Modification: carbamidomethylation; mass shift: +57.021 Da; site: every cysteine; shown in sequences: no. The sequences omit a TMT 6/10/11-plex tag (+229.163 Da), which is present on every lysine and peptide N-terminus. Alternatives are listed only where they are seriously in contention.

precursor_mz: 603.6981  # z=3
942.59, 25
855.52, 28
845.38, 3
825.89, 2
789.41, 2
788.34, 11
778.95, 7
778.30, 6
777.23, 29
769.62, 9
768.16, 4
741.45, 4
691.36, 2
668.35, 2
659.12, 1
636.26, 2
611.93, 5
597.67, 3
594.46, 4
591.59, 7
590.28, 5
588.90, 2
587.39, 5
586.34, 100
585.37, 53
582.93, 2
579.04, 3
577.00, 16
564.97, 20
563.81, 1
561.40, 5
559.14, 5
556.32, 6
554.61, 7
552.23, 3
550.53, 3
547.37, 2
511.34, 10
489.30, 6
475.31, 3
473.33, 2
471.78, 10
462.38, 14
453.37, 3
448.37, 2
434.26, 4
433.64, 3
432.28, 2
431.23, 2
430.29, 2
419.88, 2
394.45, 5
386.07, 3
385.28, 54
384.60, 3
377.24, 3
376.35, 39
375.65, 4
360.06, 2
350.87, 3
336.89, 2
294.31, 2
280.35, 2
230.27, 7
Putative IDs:
1) KLS(+79.97)PGPTTLK (confidence 99%)
Mods: phosphorylation on S3 | Molecular formula: C71[13C]12H145N15[15N]3O23P | Calculated monoisotopic mass: 1808.0781 Da | Share of listed intensity explained: 34% | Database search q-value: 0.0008 | Source protein: Ataxin-7-like protein 2 (ATXN7L2, Q5T6C5) | Location: 573-582 | Neutral mass: 1808.072 Da | Residues whose order the peaks leave open: K1-S3, P6-T7
Fragment assignments: 376.35 is y(1); 377.24 is y(1)+i; 385.28 is b(3)-98(2+); 462.38 is b(5)-98(2+); 471.78 is y(7)(2+); 489.30 is y(2); 511.34 is b(5)(2+); 561.40 is b(7)-98(2+); 590.28 is y(3); 769.62 is b(3)-98; 788.34 is y(5); 789.41 is y(5)+i; 845.38 is y(6); 942.59 is y(7)

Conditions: Derived from Homo sapiens. Conditions of this sample: strain: HEK293T; material: cells; extract: phosphopeptide enrichment (Fe-NTA); fraction: 1. Enzymatic digestion was performed using trypsin. Fragment spectra were generated by CID and measured on Orbitrap Fusion Lumos. The fragment scans are low resolution (about ±0.5 m/z).